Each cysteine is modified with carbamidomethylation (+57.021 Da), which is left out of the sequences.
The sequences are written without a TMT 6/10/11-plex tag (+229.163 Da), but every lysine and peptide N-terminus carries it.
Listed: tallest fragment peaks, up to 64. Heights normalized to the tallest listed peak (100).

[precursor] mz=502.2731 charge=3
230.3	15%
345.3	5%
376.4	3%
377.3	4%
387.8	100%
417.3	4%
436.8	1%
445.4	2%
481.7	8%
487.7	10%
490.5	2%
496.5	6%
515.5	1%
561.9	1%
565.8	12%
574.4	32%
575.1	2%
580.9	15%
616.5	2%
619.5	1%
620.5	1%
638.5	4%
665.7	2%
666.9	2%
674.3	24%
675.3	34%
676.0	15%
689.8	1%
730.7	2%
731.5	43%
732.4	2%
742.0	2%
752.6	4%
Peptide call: unidentified
Measured neutral mass: 1503.797 Da

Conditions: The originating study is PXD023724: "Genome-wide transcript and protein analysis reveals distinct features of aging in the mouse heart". The analysed material came from Mus musculus. The sample: strain: Diversity Outbred; material: heart; mixed in run: 10 mice of ages 6, 12 and 18 months, both sexes. Proteolysis was carried out with trypsin. Mass spectrometer Orbitrap Fusion, fragmentation CID. Fragment masses are of low resolution, good to about 0.5 m/z.